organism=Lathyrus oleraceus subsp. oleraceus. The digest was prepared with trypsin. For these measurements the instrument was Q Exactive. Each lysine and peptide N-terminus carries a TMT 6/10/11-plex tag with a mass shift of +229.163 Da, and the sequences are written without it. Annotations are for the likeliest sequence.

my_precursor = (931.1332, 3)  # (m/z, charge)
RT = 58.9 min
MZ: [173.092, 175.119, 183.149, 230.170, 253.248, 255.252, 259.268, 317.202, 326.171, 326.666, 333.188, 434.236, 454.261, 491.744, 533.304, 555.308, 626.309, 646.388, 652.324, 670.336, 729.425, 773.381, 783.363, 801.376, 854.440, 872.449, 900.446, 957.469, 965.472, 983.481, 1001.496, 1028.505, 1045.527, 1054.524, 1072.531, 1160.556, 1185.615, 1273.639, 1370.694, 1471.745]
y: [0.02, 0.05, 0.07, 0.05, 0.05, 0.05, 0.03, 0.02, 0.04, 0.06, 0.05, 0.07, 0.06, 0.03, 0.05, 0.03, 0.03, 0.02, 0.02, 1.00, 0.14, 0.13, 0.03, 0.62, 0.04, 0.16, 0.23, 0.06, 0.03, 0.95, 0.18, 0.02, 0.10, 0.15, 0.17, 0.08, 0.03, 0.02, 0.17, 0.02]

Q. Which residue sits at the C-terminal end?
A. The residue is arginine (R).

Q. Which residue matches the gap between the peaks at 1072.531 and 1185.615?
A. gap=113.084; residue=leucine or isoleucine (L/I); residue mass=113.084

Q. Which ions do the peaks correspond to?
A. y1+ at 175.119, y3+ at 333.188, y4+ at 434.236, y5+ at 533.304, y6+ at 646.388, b1+ at 317.202, b2+ at 454.261, b3+ at 555.308, b4+ at 670.336, b5+ at 801.376, b6+ at 900.446, b7+ at 1001.496, b8+ at 1072.531, b9+ at 1185.615, y7-CH4SO+ at 729.425, y10-CH4SO+ at 1045.527, y12-CH4SO+ at 1273.639, y13-CH4SO+ at 1370.694, y14-CH4SO+ at 1471.745, y22-H2O++ at 1160.556, b4-H2O+ at 652.324, b4-H2O++ at 326.666, b5-H2O+ at 783.363, b7-H2O+ at 983.481, b8-H2O+ at 1054.524, a5+ at 773.381, a6+ at 872.449, internal TA at 173.092, internal PID at 326.171, tag ion at 230.170

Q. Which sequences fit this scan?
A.
  SHTDMVTAIATPIDNSDM[Oxidation]IVTASR: 99%

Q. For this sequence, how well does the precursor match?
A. Since the calculated m/z is 931.1316, the error works out to +1.7 ppm.